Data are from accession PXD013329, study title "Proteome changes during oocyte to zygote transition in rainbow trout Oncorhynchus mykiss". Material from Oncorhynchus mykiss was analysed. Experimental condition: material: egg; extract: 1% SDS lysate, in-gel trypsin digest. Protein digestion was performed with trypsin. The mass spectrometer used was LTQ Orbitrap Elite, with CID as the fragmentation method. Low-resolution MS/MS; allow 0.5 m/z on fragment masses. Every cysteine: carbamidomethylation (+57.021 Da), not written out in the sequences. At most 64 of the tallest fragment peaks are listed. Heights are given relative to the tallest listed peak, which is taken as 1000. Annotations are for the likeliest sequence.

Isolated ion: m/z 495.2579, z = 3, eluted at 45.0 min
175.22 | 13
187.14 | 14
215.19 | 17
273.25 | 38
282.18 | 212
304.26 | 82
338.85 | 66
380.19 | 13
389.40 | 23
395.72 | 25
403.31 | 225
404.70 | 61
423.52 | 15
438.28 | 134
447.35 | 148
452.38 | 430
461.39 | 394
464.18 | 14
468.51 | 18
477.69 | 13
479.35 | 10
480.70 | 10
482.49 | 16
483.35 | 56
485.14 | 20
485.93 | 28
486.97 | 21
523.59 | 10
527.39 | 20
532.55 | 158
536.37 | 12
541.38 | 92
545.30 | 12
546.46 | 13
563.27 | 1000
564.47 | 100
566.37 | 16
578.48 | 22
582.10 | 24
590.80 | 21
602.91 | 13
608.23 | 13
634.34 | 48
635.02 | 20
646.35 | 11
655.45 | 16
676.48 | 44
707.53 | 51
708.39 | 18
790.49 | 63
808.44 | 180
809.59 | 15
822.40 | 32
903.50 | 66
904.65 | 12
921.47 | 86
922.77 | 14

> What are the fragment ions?
282.18 = y(4)++ | 304.26 = y(2) | 338.85 = y(5)++ | 389.40 = y(6)++ | 403.31 = y(3) | 404.70 = b(7)++ | 452.38 = b(8)-H2O++ | 461.39 = b(8)++ | 532.55 = b(9)-H2O++ | 541.38 = b(9)++ | 563.27 = y(4) | 564.47 = y(4) M+1 | 578.48 = b(5) | 582.10 = b(10)-H2O++ | 590.80 = b(10)++ | 634.34 = y(10)-H2O++ | 676.48 = y(5) | 707.53 = b(6) | 708.39 = b(6) M+1 | 790.49 = b(7)-H2O | 808.44 = b(7) | 809.59 = b(7) M+1 | 903.50 = b(8)-H2O | 904.65 = b(8)-H2O M+1 | 921.47 = b(8)

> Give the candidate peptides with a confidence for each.
VVHLEETICVER
Estimated probability: 0.99
Next best: nothing close

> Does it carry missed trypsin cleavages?
No missed sites.

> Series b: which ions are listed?
b5, b6, b7, b8, b9 and b10.

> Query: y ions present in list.
y2, y3, y4, y5 and y6.

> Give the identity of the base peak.
The ion y(4) accounts for m/z 563.27: the last 4 residues (CVER), charge 1+.